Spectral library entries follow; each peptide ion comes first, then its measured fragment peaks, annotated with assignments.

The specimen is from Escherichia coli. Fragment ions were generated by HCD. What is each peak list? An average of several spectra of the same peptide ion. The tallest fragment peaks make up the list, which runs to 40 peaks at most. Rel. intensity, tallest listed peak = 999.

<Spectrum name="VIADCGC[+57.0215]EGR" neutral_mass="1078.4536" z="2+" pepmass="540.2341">
<peaks>
<p mz="84.081" intensity="19"/>
<p mz="86.097" intensity="643" ann="imm(L/I)"/>
<p mz="97.452" intensity="59"/>
<p mz="110.071" intensity="45"/>
<p mz="112.051" intensity="151"/>
<p mz="157.133" intensity="24" ann="internal IA-CO"/>
<p mz="159.077" intensity="13"/>
<p mz="175.119" intensity="62" ann="y1"/>
<p mz="185.130" intensity="25" ann="internal IA"/>
<p mz="185.165" intensity="999" ann="a2"/>
<p mz="213.160" intensity="389" ann="b2"/>
<p mz="232.141" intensity="92" ann="y2"/>
<p mz="284.197" intensity="23" ann="b3"/>
<p mz="286.152" intensity="38"/>
<p mz="301.061" intensity="38"/>
<p mz="361.184" intensity="68" ann="y3"/>
<p mz="521.211" intensity="28" ann="y4"/>
<p mz="578.234" intensity="73" ann="y5"/>
<p mz="679.231" intensity="21"/>
<p mz="680.229" intensity="25"/>
<p mz="681.242" intensity="144" ann="y6"/>
<p mz="775.306" intensity="19"/>
<p mz="795.259" intensity="20"/>
<p mz="796.271" intensity="123" ann="y7"/>
<p mz="865.286" intensity="31"/>
<p mz="866.297" intensity="151"/>
<p mz="867.308" intensity="408" ann="y8"/>
<p mz="980.394" intensity="28" ann="y9"/>
</peaks>
</Spectrum>
Conf.: 99%

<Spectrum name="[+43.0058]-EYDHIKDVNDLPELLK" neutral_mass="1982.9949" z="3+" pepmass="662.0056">
<peaks>
<p mz="102.055" intensity="310" ann="imm(E)"/>
<p mz="110.072" intensity="417" ann="imm(H)"/>
<p mz="120.081" intensity="188"/>
<p mz="129.102" intensity="408" ann="y1-H2O"/>
<p mz="130.086" intensity="306" ann="y1-NH3"/>
<p mz="136.076" intensity="295" ann="imm(Y)"/>
<p mz="145.061" intensity="282" ann="a1"/>
<p mz="147.113" intensity="469" ann="y1"/>
<p mz="173.056" intensity="494" ann="b1"/>
<p mz="175.119" intensity="135"/>
<p mz="187.108" intensity="153"/>
<p mz="201.123" intensity="130"/>
<p mz="214.119" intensity="143" ann="internal VN"/>
<p mz="227.103" intensity="422" ann="internal PE"/>
<p mz="228.134" intensity="133"/>
<p mz="244.093" intensity="158"/>
<p mz="260.197" intensity="236" ann="y2"/>
<p mz="300.192" intensity="116" ann="y5 2+"/>
<p mz="302.565" intensity="139"/>
<p mz="340.186" intensity="527" ann="internal LPE"/>
<p mz="343.161" intensity="127" ann="internal NDL"/>
<p mz="373.281" intensity="196" ann="y3"/>
<p mz="391.219" intensity="119"/>
<p mz="453.271" intensity="155" ann="internal LPEL"/>
<p mz="458.308" intensity="164"/>
<p mz="573.335" intensity="158"/>
<p mz="588.204" intensity="174" ann="b4"/>
<p mz="599.376" intensity="999" ann="y5"/>
<p mz="619.354" intensity="194"/>
<p mz="636.777" intensity="145" ann="b10 2+"/>
<p mz="644.373" intensity="197"/>
<p mz="701.289" intensity="117" ann="b5"/>
<p mz="712.460" intensity="251" ann="y6"/>
<p mz="768.897" intensity="163"/>
<p mz="827.487" intensity="230" ann="y7"/>
<p mz="867.949" intensity="241"/>
<p mz="941.530" intensity="194" ann="y8"/>
<p mz="1123.584" intensity="114"/>
<p mz="1236.669" intensity="144"/>
<p mz="1399.730" intensity="113"/>
</peaks>
</Spectrum>
Conf.: 99%